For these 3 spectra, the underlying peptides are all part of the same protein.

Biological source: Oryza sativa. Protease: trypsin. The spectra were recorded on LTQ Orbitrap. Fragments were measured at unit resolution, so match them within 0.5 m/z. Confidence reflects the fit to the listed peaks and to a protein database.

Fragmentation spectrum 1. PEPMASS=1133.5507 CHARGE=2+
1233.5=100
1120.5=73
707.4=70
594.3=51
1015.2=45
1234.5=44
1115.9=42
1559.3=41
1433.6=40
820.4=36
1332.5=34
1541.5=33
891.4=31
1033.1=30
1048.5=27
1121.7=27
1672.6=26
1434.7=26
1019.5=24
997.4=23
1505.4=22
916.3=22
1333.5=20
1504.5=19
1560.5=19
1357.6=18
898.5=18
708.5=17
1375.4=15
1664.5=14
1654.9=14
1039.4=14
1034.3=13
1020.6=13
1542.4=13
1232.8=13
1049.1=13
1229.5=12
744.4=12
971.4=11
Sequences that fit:
  VAGDGTTC(+57.02)ATVLTQAILTEGC(+57.02)K, secure, 99%
Ions assigned:
ion	m/z
y5	594.3
y6	707.4
y6 13C	708.5
y7	820.4
y8	891.4
b10-18	916.3
y9	1019.5
y9 13C	1020.6
b11	1033.1
b11 13C	1034.3
y20-18(2+)	1039.4
y20(2+)	1048.5
y10	1120.5
y10 13C	1121.7
b13-18	1229.5
y11	1233.5
y11 13C	1234.5
y12	1332.5
y12 13C	1333.5
b14-18	1357.6
b14	1375.4
y13	1433.6
y13 13C	1434.7
y14	1504.5
y14 13C	1505.4
b17-18	1654.9
b17	1672.6

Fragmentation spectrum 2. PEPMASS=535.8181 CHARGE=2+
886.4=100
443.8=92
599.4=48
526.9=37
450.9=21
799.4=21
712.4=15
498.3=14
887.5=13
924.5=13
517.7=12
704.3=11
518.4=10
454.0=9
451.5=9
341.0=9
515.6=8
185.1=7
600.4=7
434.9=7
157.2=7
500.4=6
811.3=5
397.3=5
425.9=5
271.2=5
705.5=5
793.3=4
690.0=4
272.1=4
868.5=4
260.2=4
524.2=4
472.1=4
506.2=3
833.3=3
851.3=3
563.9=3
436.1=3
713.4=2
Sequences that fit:
  AISSITTHLK, secure, 99%
Ions assigned:
ion	m/z
a2	157.2
b2	185.1
y2	260.2
b4-18	341.0
y3	397.3
y8(2+)	443.8
b9-18(2+) or b5-18	454.0
b5	472.1
y4	498.3
y9(2+)	500.4
parent-18(2+)	526.9
y5	599.4
y5 13C	600.4
y6	712.4
y6 13C	713.4
b8-18	793.3
y7	799.4
b8	811.3
y8-18	868.5
y8	886.4
y8 13C	887.5
b9	924.5

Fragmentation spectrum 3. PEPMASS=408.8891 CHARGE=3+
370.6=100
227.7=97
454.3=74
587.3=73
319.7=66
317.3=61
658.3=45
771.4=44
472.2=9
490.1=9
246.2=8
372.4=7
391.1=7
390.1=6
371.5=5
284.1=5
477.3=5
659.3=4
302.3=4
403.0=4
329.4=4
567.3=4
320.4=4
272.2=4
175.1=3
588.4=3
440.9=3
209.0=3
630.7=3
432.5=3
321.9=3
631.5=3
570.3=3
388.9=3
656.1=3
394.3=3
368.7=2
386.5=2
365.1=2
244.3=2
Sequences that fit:
  DRVTDALHAAR, secure, 99%
Ions assigned:
ion	m/z
y1	175.1
y4(2+)	227.7
y2	246.2
b2	272.2
y3	317.3
y6(2+)	319.7
y10(3+)	370.6
y4	454.3
b4	472.2
y9(2+)	477.3
b9(2+)	490.1
y5	567.3
b5-17	570.3
b5	587.3
b5 13C	588.4
b6	658.3
b6 13C	659.3
b7	771.4

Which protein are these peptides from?
Chaperonin (Os05g0540300, A0A0P0WQG6).

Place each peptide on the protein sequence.
VAGDGTTCATVLTQAILTEGCK (121-142), AISSITTHLK (160-169), DRVTDALHAAR (431-441).

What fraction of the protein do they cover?
They cover 43 of 581 residues (7%).